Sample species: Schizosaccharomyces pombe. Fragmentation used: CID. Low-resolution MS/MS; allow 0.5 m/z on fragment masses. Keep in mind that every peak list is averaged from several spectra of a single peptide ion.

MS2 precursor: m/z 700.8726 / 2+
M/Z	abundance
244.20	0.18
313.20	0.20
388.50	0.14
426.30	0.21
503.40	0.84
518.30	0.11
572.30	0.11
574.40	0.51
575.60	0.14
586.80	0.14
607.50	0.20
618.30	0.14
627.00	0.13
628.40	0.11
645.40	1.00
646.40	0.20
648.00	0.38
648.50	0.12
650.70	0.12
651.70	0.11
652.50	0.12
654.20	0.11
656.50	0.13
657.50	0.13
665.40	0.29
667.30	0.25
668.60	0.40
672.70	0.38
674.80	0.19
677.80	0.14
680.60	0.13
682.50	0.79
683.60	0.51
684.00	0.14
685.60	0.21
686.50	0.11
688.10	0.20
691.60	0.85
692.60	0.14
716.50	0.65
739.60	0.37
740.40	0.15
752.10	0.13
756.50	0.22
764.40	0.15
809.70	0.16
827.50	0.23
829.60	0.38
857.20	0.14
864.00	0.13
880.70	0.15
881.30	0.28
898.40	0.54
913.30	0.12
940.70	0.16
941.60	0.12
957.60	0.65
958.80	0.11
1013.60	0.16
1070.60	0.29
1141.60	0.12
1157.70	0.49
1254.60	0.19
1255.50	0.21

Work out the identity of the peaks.
645.40 = y6+ | 691.60 = precursor-H2O++ | 503.40 = y4+ | 957.60 = y9+ | 716.50 = y7+ | 898.40 = b9+ | 574.40 = y5+ | 1157.70 = y11+ | 829.60 = y8+ | 1070.60 = y10+ | 827.50 = b8+ | 756.50 = b7+ | 426.30 = b4-H2O+ | 313.20 = b3-H2O+ | 646.40 = y6+ isotope | 1254.60 = b12+ | 244.20 = b2+ | 1013.60 = b10+ | 575.60 = y5+ isotope | 1141.60 = b11+ | 628.40 = y6-NH3+ | 572.30 = b5+

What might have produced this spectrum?
NESIQLAAADQLK
Estimated probability: 0.99
Runners-up: n/a

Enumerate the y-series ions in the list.
y4, y5, y6, y7, y8, y9, y10 and y11.